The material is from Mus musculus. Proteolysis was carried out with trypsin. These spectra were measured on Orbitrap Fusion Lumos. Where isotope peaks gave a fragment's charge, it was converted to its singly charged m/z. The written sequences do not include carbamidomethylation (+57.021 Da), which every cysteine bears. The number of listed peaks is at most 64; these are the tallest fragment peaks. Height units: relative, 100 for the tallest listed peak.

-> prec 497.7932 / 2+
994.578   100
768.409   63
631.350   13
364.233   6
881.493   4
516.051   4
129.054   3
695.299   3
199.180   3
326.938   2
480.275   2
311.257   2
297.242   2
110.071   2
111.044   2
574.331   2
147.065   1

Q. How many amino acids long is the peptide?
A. Its length is 9 residues.

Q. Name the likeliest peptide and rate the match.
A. LLHGNALTR
Confidence: almost certain

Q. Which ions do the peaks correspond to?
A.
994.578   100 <parent>
768.409   63 <y(7)>
631.350   13 <y(6)>
364.233   6 <b(3)>
881.493   4 <y(8)>
516.051   4 <?>
129.054   3 <?>
695.299   3 <?>
199.180   3 <a(2)>
326.938   2 <?>
480.275   2 <?>
311.257   2 <?>
297.242   2 <?>
110.071   2 <imm. H>
111.044   2 <?>
574.331   2 <y(5)>
147.065   1 <?>

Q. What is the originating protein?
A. LETM1 domain-containing protein LETM2, mitochondrial (Letm2, Q7TNU7), residues 152 to 160.